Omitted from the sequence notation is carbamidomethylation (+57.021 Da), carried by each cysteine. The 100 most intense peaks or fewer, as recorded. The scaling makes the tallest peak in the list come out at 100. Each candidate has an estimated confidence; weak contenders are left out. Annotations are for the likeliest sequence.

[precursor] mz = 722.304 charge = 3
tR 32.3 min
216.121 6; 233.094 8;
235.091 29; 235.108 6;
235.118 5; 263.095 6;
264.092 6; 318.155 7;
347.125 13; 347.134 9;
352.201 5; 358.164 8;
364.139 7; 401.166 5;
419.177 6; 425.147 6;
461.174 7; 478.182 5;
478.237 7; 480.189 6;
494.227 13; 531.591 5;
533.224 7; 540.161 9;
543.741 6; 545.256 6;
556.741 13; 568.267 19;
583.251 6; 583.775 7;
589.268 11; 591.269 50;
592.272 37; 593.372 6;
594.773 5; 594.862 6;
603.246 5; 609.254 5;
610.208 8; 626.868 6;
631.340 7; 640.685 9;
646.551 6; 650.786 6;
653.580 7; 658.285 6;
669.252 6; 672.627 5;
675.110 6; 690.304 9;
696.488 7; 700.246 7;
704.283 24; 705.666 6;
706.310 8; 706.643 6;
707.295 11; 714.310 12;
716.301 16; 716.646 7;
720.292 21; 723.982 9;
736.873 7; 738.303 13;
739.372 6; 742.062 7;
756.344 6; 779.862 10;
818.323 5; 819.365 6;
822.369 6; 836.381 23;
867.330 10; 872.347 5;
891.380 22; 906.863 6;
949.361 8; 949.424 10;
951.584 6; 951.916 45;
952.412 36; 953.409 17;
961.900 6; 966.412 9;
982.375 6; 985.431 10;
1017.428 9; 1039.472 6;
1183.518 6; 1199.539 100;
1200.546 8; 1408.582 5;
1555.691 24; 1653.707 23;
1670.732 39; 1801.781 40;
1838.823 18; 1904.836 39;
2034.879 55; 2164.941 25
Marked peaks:
* 494.23 = y4
* 609.25 = y5 +D
* 738.30 = y6 +E
* 1199.54 = y10
* 1670.73 = y14
* 1801.78 = y15 +M
* 951.92 = y16(2+) +T
* 1017.43 = y17(2+) +M
* 364.14 = b3 +MMT
* 714.31 = b12(2+)
* 545.26 = y5-CH4SO
* 720.29 = y6-H2O
* 819.37 = y7-H2O
* 591.27 = y10-H2O(2+)
* 1653.71 = y14-NH3
* 1838.82 = y16-CH4SO
* 985.43 = y17-CH4SO(2+)
* 704.28 = b6-H2O
* 949.36 = b8-NH3
* 235.09 = a2
* 716.30 = parent-H2O(3+)
* 358.16 = int(LED)
* 478.18 = int(MTMN)
* 952.41 = y16(2+) iso1
* 1200.55 = y10 iso1
Leading candidate: MMTMNLEDPHQVEDAM[Oxidation]EK (confidence 90%)
Theoretical neutral mass: 2163.8945 Da; Share of listed intensity explained: 43%; Cleavages seen: 8 of 17; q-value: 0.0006; Source protein: Chemotaxis motA protein (motA, A0A0H3C5K4); Location: 134-151; Organism: Caulobacter vibrioides; Order not fixed by the main ion series: N5-D8, P9-V12, A15-K18

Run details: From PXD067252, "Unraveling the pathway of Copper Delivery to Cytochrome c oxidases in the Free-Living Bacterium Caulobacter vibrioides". This sample is of Caulobacter vibrioides NA1000 origin. The peptides come from proteins digested with trypsin. Instrument = timsTOF Pro.